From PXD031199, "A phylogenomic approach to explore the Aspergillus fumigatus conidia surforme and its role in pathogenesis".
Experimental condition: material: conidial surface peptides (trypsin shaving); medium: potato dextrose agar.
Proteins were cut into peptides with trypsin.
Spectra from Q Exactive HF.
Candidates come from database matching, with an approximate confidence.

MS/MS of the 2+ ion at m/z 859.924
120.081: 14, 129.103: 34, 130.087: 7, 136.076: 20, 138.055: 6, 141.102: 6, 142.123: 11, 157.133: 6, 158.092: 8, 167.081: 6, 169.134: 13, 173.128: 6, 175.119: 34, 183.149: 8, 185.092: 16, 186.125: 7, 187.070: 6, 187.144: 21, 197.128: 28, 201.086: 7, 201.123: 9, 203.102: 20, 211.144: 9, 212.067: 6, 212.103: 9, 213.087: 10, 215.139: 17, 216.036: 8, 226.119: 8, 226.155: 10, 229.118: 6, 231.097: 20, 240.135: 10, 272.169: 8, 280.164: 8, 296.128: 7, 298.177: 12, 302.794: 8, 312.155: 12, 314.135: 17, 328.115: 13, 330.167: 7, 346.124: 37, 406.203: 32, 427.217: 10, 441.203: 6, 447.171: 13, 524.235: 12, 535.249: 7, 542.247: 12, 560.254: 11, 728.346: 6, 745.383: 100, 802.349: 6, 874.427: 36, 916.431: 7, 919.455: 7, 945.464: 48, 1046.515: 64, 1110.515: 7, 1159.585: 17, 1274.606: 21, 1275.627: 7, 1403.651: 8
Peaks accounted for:
y1-NH3	158.092
y1	175.119
internal PI-CO	183.149
internal TT-H2O	185.092
a2	187.144
b2-H2O	197.128
internal AE	201.086
internal DL-CO	201.123
internal TT	203.102
internal PI	211.144
internal TE-H2O	213.087
b2	215.139
internal DL	229.118
internal TE	231.097
b3-H2O	298.177
internal DLT-H2O	312.155
internal TED-H2O	328.115
internal DLT	330.167
internal TED	346.124
y4	406.203
b4-H2O	427.217
internal TTED	447.171
y5	535.249
b5-H2O	542.247
b5	560.254
y7-NH3	728.346
y7	745.383
y8	874.427
y9	945.464
y10	1046.515
y11	1159.585
y12	1274.606
y13	1403.651
Proposed peptides:
1) LTTEDLTAEPIESGSR (99%)
PTMs: none | Calculated monoisotopic mass: 1717.8370 Da | Intensity explained: 70% | Backbone bonds with an ion: 11 of 15 | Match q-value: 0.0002 | Neutral mass: 1717.833 Da | Order taken from the database: L1-T2, P10-I11, S13-S15